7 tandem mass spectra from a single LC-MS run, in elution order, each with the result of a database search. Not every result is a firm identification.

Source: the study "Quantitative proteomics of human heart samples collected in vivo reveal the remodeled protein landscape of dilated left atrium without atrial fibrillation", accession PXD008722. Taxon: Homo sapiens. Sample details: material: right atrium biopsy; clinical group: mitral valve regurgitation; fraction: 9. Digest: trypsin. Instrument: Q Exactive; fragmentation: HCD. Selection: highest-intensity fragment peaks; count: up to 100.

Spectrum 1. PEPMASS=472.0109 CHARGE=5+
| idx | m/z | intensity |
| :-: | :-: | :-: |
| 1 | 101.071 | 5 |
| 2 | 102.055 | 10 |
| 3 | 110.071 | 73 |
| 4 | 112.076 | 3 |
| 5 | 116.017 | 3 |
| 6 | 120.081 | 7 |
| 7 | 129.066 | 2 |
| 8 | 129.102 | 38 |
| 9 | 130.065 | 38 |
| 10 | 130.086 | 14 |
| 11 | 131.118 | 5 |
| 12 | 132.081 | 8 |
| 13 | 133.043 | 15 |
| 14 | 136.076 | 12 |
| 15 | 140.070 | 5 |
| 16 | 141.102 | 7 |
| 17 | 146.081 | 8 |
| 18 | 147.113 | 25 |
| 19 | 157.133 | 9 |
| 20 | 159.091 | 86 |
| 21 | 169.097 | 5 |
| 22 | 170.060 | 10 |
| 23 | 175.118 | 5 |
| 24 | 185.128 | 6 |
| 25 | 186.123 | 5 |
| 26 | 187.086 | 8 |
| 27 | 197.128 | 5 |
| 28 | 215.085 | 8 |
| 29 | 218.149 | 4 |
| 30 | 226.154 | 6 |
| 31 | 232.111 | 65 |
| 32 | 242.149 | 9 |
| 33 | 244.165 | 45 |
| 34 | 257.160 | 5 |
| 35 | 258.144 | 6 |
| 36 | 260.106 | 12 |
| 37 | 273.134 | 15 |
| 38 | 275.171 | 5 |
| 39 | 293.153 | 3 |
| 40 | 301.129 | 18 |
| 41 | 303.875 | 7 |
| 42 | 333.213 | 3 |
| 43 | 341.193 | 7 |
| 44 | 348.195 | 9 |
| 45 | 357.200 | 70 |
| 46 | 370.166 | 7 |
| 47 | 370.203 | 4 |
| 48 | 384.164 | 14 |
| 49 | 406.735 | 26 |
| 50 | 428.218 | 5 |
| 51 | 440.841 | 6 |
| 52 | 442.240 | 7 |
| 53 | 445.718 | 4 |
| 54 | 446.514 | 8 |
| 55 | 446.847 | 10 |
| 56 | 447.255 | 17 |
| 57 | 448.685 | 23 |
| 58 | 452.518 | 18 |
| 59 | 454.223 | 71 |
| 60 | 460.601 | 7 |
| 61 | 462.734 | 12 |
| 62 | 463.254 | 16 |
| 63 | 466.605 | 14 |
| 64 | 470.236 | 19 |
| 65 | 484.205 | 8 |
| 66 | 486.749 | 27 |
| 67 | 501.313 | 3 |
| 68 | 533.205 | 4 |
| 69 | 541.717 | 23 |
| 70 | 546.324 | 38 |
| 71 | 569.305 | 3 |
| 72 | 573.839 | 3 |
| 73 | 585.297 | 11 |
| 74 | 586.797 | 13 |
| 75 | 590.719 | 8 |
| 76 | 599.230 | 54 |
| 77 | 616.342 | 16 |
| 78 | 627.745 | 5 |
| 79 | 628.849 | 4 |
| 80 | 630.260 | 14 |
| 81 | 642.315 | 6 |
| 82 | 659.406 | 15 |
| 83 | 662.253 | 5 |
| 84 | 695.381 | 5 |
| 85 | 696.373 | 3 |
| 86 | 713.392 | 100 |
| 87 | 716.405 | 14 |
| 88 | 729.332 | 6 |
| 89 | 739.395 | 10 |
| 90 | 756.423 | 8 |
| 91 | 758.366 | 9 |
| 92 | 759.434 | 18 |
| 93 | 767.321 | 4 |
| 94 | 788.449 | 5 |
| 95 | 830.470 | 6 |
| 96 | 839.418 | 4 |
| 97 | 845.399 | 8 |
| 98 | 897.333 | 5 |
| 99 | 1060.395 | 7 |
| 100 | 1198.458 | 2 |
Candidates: {"HYNTNHEADDWC[Carbamidomethyl]VPSREPK at M+1": "99%"}
Modifications: carbamidomethylation on C12; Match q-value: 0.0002
Identified fragments:
imm. E: 102.055
imm. H: 110.071
y1-H2O: 129.102
y1-NH3: 130.086
imm. C(cam): 133.043
imm. Y: 136.076
y1: 147.113
imm. W: 159.091
int(VP): 197.128
y2-H2O: 226.154
int(C[Carbamidomethyl]V-CO): 232.111
y2: 244.165
int(C[Carbamidomethyl]V): 260.106
a2: 273.134
b2: 301.129
int(PSR): 341.193
y6-H2O^2: 348.195
y6^2: 357.200
b6^2: 384.164
y7^2: 406.735
b7^2: 448.685
int(PSRE): 470.236
b8^2: 484.205
y8^2: 486.749
b9-NH3^2: 533.205
b9^2: 541.717
b10-NH3^2: 590.719
b10^2: 599.230
y5: 616.342
b5: 630.260
y6-H2O: 695.381
y6-NH3: 696.373
y6: 713.392
b6: 767.321

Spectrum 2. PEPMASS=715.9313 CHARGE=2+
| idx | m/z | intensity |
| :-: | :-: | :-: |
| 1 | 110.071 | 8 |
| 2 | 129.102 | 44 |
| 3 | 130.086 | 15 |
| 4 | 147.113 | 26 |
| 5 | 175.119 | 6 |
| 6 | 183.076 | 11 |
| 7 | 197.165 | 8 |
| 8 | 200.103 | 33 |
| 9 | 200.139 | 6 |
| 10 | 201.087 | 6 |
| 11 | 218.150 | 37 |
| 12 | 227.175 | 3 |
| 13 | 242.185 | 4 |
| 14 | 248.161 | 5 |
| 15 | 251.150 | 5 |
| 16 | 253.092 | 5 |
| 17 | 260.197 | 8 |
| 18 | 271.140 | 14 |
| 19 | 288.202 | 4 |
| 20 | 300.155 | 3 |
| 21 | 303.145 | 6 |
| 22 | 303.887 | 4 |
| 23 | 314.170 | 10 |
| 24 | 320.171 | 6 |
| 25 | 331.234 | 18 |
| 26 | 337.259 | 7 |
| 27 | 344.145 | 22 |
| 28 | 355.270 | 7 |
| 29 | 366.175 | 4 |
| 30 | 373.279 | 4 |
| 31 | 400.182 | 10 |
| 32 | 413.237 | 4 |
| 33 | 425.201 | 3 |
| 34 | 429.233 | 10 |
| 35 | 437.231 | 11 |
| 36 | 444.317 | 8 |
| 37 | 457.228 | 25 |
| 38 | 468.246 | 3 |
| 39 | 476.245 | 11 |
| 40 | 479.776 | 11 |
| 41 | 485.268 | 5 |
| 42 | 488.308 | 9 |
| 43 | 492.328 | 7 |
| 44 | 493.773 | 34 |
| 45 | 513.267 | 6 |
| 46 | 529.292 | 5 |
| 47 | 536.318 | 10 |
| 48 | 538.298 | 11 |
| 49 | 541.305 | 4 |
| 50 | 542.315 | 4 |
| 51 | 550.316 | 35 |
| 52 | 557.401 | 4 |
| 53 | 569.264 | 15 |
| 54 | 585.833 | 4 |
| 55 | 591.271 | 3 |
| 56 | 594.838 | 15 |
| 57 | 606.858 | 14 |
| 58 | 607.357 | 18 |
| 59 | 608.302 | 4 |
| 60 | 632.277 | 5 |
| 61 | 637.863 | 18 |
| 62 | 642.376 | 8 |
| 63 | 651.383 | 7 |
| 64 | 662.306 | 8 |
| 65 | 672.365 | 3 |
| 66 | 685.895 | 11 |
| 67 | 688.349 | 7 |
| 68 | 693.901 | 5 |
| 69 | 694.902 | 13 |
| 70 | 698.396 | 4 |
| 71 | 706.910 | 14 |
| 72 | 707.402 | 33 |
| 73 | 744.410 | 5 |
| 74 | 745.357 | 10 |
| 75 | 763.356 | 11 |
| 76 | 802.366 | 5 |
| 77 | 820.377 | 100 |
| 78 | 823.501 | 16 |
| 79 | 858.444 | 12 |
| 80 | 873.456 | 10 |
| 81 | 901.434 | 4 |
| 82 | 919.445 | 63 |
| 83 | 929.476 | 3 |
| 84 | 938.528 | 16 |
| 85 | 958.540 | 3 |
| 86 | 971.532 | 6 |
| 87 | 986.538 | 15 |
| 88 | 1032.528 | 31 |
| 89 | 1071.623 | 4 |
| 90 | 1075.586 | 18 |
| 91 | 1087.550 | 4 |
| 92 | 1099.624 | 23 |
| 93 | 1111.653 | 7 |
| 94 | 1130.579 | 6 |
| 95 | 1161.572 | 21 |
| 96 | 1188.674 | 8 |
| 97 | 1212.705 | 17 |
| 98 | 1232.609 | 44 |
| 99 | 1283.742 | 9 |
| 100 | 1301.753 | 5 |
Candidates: {"KLLHDHELLLAK at M+1": "99%"}
Modifications: none; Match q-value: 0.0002
Identified fragments:
imm. H: 110.071
y1-H2O: 129.102
y1-NH3: 130.086
y1: 147.113
y2-H2O: 200.139
y2: 218.150
b2: 242.185
y3: 331.234
b3-H2O: 337.259
b3: 355.270
int(LHD): 366.175
b7^2: 437.231
y4: 444.317
b4: 492.328
b8^2: 493.773
y9-H2O^2: 529.292
y9^2: 538.298
b9-H2O^2: 541.305
b9^2: 550.316
y5: 557.401
y10-H2O^2: 585.833
y10^2: 594.838
b10^2: 606.858
b5: 607.357
b11^2: 642.376
y11^2: 651.383
precursor-NH3^2: 706.910
b6: 744.410
y7: 823.501
b7: 873.456
y8: 938.528
a8: 958.540
b8: 986.538
a9: 1071.623
y9: 1075.586
b9: 1099.624
y10: 1188.674
b10: 1212.705
b11: 1283.742
y11: 1301.753

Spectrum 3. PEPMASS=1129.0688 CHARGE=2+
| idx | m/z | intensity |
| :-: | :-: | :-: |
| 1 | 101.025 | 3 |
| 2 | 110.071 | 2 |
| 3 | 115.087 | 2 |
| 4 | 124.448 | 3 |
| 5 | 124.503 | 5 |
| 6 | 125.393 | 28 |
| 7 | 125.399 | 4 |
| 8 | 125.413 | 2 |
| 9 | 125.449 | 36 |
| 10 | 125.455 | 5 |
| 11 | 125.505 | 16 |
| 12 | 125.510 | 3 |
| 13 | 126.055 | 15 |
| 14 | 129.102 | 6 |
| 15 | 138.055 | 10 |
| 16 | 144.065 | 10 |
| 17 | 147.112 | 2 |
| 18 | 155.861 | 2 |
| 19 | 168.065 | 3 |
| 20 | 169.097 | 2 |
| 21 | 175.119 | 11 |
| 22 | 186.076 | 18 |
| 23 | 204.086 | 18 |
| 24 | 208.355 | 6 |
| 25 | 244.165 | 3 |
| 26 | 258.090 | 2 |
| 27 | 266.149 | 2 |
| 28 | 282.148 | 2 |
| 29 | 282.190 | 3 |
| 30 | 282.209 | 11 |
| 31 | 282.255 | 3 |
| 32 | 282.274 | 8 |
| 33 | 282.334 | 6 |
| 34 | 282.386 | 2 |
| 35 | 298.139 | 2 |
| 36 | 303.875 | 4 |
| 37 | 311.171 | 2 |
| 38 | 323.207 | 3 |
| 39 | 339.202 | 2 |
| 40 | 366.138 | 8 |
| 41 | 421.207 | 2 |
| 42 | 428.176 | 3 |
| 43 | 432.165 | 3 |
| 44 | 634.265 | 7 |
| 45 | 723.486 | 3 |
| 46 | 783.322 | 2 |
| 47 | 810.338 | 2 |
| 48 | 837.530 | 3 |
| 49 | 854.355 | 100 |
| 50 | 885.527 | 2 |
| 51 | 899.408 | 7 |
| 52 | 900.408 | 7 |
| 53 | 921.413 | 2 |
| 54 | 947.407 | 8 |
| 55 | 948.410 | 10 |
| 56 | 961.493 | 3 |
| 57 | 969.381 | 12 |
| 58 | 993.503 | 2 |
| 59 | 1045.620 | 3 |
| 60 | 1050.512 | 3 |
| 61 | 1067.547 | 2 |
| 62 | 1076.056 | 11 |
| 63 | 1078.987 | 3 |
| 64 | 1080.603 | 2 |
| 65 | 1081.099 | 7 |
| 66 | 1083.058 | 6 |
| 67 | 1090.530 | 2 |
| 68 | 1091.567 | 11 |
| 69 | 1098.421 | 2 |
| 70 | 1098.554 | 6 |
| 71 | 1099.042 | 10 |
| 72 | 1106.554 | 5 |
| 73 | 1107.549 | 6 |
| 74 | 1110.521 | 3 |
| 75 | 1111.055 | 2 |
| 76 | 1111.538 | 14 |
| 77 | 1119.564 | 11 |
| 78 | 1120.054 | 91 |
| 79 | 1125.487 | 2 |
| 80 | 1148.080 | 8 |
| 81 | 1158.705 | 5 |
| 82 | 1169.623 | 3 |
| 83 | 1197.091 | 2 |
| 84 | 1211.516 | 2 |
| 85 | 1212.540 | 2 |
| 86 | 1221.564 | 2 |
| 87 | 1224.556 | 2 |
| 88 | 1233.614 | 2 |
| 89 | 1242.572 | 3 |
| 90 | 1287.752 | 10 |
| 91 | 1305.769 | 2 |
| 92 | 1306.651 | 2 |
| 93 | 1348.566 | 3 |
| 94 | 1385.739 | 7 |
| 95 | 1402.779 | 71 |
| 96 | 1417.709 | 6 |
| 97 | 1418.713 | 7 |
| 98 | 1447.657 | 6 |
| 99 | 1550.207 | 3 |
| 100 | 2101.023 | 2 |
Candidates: {"RILVIQNAHLEDAGNYNC[Carbamidomethyl]R at M+1": "99%"}
Modifications: carbamidomethylation on C18; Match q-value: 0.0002
Identified fragments:
imm. H: 110.071
y1: 175.119
y3-NH3: 432.165
b6: 723.486
y6: 783.322
b7: 837.530
y7: 854.355
b17^2: 961.493
y8: 969.381
b9: 1045.620
y18^2: 1050.512
y9: 1098.421
precursor-H2O^2: 1119.564
precursor-NH3^2: 1120.054
b10: 1158.705
y10: 1211.516
b11: 1287.752
y11: 1348.566
b12-NH3: 1385.739
b12: 1402.779

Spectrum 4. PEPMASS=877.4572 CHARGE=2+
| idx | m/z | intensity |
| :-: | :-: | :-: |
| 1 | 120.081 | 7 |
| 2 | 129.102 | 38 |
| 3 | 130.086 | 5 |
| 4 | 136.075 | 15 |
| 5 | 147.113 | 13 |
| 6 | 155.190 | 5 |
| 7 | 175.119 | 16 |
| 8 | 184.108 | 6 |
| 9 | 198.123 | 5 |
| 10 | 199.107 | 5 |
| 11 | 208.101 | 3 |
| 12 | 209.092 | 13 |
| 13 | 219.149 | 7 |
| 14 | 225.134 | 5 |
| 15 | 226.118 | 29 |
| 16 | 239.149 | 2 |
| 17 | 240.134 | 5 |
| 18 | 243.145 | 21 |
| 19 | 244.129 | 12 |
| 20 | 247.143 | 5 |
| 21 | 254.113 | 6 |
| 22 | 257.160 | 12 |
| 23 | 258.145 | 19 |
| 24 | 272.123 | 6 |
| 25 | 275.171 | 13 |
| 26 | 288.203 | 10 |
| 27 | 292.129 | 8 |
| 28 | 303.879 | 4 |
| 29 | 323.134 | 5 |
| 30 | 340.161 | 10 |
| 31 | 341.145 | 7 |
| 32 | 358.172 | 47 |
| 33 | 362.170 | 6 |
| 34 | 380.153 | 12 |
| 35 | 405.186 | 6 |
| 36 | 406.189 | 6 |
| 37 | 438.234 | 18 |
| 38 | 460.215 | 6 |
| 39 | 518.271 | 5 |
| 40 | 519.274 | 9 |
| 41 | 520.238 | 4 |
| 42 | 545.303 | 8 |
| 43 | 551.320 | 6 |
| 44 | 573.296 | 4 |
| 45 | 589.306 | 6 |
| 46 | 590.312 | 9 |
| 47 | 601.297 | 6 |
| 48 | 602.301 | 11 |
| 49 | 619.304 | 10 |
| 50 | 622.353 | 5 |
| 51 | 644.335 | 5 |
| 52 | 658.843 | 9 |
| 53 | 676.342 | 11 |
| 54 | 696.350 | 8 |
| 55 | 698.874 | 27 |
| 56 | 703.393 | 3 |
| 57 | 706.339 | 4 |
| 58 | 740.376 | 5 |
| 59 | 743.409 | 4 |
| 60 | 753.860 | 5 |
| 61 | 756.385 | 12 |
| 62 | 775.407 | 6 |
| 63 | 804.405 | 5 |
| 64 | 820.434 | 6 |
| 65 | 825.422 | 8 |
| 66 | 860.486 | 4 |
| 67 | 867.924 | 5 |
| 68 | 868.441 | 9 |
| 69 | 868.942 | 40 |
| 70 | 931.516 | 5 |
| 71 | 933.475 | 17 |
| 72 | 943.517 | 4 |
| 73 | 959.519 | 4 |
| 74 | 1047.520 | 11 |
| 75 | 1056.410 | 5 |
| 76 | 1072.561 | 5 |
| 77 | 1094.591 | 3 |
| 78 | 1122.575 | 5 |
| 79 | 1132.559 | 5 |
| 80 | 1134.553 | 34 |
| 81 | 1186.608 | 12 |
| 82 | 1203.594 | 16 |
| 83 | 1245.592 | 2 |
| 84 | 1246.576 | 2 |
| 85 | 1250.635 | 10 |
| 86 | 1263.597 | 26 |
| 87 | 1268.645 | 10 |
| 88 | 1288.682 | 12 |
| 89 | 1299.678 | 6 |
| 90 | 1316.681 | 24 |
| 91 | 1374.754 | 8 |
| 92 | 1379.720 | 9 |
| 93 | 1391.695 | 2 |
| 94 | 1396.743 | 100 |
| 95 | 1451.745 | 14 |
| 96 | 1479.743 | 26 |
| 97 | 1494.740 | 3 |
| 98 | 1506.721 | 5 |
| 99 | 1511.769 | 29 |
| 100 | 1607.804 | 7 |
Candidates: unassigned

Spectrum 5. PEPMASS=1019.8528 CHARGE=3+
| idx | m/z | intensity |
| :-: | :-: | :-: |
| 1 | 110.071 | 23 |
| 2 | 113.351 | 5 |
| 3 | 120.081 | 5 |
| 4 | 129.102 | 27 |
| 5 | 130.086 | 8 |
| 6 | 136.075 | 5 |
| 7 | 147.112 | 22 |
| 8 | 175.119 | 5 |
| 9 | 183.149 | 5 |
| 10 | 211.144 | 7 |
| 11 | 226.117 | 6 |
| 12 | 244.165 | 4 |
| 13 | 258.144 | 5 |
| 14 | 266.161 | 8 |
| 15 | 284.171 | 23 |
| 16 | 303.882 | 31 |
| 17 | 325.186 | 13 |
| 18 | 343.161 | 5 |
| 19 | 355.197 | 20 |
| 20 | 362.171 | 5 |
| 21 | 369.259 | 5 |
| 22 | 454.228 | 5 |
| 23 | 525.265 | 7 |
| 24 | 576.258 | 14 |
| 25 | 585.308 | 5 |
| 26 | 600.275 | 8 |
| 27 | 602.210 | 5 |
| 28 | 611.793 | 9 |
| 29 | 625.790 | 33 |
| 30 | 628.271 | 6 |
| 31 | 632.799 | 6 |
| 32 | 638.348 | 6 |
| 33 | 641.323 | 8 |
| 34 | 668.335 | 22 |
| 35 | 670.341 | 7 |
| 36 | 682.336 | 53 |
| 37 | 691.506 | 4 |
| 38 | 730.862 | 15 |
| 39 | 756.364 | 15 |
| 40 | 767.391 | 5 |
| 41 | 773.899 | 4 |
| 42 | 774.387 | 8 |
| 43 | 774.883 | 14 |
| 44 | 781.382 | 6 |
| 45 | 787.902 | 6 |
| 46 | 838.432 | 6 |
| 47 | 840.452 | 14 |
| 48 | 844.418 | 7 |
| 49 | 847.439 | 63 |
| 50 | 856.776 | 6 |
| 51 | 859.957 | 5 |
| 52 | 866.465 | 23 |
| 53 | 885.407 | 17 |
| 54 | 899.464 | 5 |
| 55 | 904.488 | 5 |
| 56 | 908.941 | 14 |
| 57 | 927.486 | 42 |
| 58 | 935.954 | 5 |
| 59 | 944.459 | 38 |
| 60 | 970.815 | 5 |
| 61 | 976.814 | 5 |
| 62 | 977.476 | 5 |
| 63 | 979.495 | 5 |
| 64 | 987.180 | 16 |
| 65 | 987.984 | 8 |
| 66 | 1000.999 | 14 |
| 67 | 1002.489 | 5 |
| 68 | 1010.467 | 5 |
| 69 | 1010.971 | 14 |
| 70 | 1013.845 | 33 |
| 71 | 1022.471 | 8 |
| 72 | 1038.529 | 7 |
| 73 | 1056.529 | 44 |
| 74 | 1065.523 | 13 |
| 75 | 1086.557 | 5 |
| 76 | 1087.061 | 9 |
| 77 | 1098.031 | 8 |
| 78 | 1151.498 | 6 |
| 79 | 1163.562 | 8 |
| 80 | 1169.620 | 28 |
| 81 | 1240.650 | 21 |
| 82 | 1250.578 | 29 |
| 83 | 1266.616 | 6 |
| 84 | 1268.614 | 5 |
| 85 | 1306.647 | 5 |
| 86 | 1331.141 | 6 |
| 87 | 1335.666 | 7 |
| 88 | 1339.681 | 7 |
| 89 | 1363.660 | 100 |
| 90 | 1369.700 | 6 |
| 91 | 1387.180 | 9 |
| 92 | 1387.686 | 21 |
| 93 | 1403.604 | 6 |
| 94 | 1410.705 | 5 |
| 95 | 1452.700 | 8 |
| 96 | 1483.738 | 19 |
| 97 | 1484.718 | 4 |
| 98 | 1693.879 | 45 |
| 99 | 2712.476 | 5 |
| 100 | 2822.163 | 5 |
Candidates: {"VFDEHKEHEVIPLNEALESAKDEIHK at M+1": "99%"}
Modifications: none; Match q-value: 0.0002
Identified fragments:
imm. H: 110.071
imm. F: 120.081
y1-H2O: 129.102
y1-NH3: 130.086
y1: 147.112
int(IP-CO): 183.149
int(IP): 211.144
int(KE): 258.144
y2-H2O: 266.161
y2: 284.171
int(PLN): 325.186
b3: 362.171
int(PLNE): 454.228
int(PLNEA): 525.265
b9^2: 576.258
y10^2: 585.308
a5: 600.275
b10^2: 625.790
b5: 628.271
int(PLNEAL): 638.348
y5: 641.323
b11^2: 682.336
b12^2: 730.862
b6: 756.364
y15-H2O^2: 838.432
y7: 840.452
b14^2: 844.418
y15^2: 847.439
b7: 885.407
b15^2: 908.941
y8: 927.486
b16-NH3^2: 935.954
b16^2: 944.459
b17^2: 1000.999
precursor-NH3^3: 1013.845
b8: 1022.471
y9-H2O: 1038.529
y9: 1056.529
b18^2: 1065.523
y19^2: 1086.557
y19^2 M+1: 1087.061
b9: 1151.498
y10: 1169.620
y11: 1240.650
b10: 1250.578
a11: 1335.666
y23-NH3^2: 1339.681
b11: 1363.660
y12: 1369.700
b24^2: 1387.180
b24^2 M+1: 1387.686
y13: 1483.738
y15: 1693.879

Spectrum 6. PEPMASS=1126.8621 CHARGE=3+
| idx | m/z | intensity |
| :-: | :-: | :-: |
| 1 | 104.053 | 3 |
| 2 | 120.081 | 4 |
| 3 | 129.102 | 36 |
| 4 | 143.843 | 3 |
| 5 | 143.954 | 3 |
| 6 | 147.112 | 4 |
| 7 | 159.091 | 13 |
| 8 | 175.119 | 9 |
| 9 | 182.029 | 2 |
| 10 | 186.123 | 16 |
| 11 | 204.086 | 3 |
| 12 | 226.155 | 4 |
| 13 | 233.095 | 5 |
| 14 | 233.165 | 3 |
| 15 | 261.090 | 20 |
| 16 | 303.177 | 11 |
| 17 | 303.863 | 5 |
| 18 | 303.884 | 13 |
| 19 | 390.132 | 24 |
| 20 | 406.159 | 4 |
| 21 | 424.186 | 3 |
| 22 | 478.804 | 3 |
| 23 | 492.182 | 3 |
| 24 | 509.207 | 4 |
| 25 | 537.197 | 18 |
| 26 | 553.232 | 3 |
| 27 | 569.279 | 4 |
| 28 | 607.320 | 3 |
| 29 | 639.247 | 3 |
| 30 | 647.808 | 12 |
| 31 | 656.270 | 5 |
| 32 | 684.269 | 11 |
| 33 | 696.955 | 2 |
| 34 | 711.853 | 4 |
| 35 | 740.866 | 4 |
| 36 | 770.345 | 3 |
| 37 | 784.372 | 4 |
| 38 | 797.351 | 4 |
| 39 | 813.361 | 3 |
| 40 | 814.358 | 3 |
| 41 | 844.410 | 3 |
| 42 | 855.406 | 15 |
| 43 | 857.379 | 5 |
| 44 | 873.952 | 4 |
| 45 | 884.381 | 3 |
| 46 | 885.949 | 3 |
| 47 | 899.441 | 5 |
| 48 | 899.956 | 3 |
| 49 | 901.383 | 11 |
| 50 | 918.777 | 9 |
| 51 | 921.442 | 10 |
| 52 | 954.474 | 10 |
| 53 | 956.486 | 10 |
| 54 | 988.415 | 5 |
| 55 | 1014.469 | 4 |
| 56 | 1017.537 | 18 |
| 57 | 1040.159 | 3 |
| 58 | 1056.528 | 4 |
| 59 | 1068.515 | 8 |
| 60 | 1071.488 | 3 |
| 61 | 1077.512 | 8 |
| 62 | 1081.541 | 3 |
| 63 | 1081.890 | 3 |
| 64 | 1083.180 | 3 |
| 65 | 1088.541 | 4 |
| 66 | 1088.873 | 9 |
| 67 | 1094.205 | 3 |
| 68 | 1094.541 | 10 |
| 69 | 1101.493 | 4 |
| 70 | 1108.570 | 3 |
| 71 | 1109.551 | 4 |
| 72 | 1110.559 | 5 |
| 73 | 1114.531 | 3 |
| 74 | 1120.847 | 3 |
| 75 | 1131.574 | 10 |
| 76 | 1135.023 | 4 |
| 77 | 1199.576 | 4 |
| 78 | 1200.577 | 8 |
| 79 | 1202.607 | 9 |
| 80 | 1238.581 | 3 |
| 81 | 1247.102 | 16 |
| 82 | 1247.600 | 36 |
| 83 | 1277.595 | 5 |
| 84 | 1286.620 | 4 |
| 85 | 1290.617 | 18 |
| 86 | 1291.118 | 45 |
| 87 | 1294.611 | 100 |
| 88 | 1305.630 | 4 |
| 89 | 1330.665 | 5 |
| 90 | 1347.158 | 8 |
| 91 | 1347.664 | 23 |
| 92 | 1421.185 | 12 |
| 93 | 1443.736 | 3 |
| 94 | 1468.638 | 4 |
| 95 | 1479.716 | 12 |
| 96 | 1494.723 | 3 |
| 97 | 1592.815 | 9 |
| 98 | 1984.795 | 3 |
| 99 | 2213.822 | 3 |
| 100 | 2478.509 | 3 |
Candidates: {"MEEFFISPKDEN[Deamidated]WMLGKPENVASQHEQR at M+1": "90%"}
Modifications: deamidation on N12
Identified fragments:
imm. M: 104.053
imm. F: 120.081
imm. W: 159.091
y1: 175.119
int(GK): 186.123
int(PK): 226.155
a2: 233.095
b2: 261.090
y2: 303.177
b3: 390.132
int(EEF): 406.159
int(EFF): 424.186
a4: 509.207
b4: 537.197
int(EEFF): 553.232
y4: 569.279
y11^2: 647.808
a5: 656.270
b5: 684.269
y12^2: 711.853
y6: 784.372
b6: 797.351
y7: 855.406
b7: 884.381
y8: 954.474
y9: 1068.515
y18^2: 1077.512
precursor-NH3^3: 1120.847
y19^2: 1135.023
y21-H2O^2: 1238.581
y21^2: 1247.600
y11-NH3: 1277.595
y22^2: 1291.118
y11: 1294.611
y23^2: 1347.664
y24^2: 1421.185
b12: 1468.638
y13: 1479.716
y25^2: 1494.723
y14: 1592.815

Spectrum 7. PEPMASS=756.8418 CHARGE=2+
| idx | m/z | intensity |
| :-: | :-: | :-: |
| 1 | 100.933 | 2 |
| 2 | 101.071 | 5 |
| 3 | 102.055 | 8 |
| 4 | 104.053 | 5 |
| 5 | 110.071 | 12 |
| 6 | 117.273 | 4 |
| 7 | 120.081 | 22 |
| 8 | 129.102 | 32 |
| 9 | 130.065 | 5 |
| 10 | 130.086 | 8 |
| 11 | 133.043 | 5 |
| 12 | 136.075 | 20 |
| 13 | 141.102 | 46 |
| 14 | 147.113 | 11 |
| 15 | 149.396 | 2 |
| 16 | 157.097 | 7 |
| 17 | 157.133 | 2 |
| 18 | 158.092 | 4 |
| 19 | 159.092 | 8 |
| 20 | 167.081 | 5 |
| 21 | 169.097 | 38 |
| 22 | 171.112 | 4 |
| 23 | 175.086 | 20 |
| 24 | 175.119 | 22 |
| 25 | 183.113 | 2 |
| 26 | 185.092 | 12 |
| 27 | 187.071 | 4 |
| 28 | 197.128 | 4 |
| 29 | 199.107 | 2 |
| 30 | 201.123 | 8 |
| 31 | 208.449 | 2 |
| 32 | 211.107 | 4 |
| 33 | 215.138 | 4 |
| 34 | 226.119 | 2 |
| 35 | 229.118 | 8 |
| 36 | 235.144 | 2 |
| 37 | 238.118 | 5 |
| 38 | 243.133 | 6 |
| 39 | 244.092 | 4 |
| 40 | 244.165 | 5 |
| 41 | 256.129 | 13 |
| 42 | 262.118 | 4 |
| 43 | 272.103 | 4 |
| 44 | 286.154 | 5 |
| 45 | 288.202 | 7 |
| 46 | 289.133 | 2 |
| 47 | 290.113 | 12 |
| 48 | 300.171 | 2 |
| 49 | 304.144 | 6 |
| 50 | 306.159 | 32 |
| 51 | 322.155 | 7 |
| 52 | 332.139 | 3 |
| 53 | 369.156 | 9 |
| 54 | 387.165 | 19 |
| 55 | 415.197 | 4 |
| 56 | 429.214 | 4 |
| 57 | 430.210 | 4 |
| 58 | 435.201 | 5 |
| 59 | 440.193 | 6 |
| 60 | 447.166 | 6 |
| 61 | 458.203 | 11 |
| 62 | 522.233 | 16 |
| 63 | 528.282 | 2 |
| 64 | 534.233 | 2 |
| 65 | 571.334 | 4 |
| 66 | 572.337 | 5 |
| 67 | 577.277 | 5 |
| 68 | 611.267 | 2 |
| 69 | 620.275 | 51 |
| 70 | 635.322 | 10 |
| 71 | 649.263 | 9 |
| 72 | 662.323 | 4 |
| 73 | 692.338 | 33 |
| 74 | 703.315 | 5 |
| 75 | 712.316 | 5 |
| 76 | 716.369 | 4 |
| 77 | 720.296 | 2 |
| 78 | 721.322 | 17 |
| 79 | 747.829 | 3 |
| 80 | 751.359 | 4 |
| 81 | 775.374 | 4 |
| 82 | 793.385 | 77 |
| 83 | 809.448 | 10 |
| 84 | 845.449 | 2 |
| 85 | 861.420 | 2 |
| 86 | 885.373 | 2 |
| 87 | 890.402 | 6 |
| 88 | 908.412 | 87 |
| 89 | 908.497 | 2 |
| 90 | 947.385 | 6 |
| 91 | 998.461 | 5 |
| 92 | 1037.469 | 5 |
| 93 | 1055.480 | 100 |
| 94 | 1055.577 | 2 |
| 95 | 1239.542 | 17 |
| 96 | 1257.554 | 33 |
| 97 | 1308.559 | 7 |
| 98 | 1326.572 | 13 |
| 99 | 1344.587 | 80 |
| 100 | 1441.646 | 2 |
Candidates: {"APSW[Oxidation]FDTGLSEMR": "90%"}
Modifications: oxidation on W4; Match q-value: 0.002
Identified fragments:
imm. E: 102.055
imm. M: 104.053
imm. F: 120.081
a2: 141.102
int(PS-CO): 157.097
y1-NH3: 158.092
imm. W: 159.092
int(PS-H2O): 167.081
b2: 169.097
int(GL): 171.112
y1: 175.119
int(LS-H2O): 183.113
int(PS): 185.092
int(LS): 201.123
b3-H2O: 238.118
b3: 256.129
int(SW[Oxidation]-CO): 262.118
int(SW[Oxidation]-H2O): 272.103
y2-NH3: 289.133
int(SW[Oxidation]): 290.113
y2: 306.159
int(PSW[Oxidation]-H2O): 369.156
int(PSW[Oxidation]): 387.165
a4: 430.210
y3: 435.201
b4-H2O: 440.193
b4: 458.203
y4: 522.233
int(PSW[Oxidation]F): 534.233
y10-H2O^2: 620.275
y5: 635.322
int(PSW[Oxidation]FD): 649.263
y6: 692.338
y12-H2O^2: 712.316
b6: 720.296
y12^2: 721.322
precursor-H2O^2: 747.829
y7-H2O: 775.374
y7: 793.385
y8-H2O: 890.402
y8: 908.412
y9-H2O: 1037.469
y9: 1055.480
y10-H2O: 1239.542
y10: 1257.554
y11-H2O: 1326.572
y11: 1344.587
y12: 1441.646